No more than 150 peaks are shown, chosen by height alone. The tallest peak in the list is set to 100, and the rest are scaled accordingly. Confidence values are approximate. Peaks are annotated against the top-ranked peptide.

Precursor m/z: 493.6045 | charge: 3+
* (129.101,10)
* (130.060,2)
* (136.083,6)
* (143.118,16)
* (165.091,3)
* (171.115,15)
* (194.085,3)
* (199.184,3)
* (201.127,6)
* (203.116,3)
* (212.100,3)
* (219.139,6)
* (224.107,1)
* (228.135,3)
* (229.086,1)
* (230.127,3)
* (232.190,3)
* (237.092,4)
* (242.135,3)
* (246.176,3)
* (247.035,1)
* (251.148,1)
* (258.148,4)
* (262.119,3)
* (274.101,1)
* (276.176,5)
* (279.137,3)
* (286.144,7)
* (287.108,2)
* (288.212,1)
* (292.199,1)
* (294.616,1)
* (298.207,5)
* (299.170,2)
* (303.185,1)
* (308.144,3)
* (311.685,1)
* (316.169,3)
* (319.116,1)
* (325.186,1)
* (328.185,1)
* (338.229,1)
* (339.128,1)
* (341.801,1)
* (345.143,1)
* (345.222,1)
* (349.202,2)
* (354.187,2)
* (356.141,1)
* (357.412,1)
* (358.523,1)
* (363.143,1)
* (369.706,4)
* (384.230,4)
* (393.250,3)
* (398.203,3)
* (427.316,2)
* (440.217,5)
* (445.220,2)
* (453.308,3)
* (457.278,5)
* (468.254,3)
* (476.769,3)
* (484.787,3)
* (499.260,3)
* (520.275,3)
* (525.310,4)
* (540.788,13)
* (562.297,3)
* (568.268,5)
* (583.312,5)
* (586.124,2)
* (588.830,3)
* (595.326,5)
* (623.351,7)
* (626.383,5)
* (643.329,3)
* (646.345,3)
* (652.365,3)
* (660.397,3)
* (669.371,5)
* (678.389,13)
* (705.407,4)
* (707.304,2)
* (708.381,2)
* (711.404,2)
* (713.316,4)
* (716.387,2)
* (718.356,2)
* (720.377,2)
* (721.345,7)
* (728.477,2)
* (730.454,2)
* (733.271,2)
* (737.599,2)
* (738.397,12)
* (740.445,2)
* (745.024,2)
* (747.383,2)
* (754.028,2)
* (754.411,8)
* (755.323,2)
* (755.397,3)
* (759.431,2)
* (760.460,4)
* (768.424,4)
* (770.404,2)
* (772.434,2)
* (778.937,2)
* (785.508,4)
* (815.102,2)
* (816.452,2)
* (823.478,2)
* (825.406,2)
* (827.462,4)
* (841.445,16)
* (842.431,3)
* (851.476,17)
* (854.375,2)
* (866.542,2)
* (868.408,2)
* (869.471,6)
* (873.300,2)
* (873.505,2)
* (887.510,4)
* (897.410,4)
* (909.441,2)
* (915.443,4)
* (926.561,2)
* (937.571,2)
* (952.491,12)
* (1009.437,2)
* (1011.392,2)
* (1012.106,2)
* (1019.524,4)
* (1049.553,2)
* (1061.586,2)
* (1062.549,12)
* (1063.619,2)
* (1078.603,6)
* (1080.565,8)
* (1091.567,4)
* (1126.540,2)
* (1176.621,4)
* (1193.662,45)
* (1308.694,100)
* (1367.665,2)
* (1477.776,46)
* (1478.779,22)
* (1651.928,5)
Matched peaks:
738.397  y6
369.706  y6^2
851.476  y7 +I
952.491  y8 +T
476.769  y8^2
1080.565  y9 +Q
540.788  y9^2
1193.662  y10 +L
1308.694  y11 +D
711.404  y12^2 +I
171.115  b2 +GI
286.144  b3 +D
583.312  y5-18
720.377  y6-18
721.345  y6-17
468.254  y8-17^2
1062.549  y9-18
1176.621  y10-17
588.830  y10-17^2
646.345  y11-17^2
143.118  a2
258.148  a3
251.148  int. IH
Call: GIDLQTIHSRELP
Match confidence: 0.99
Competing matches: none
Precursor mass error: +1.9 ppm
Intensity explained: 40%
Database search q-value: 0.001
Protein: Mucolipin-2 (MCOLN2, Q8IZK6)
Species: Homo sapiens
Order not fixed by the main ion series: H8-P13

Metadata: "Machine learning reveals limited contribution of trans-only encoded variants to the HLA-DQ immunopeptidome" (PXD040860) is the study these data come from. This one is from Homo sapiens. Sample conditions: run type: fraction series; strain: IHW09093; material: HLA-homozygous B lymphoblastoid cells; medium: RPMI with 15% fetal bovine serum and sodium pyruvate; extract: HLA-DQ-bound peptides (SPVL3 antibody affinity eluate); fraction: RP-HPLC fraction 21. Protease digestion: not performed. Tandem mass spectra were obtained on TripleTOF 5600.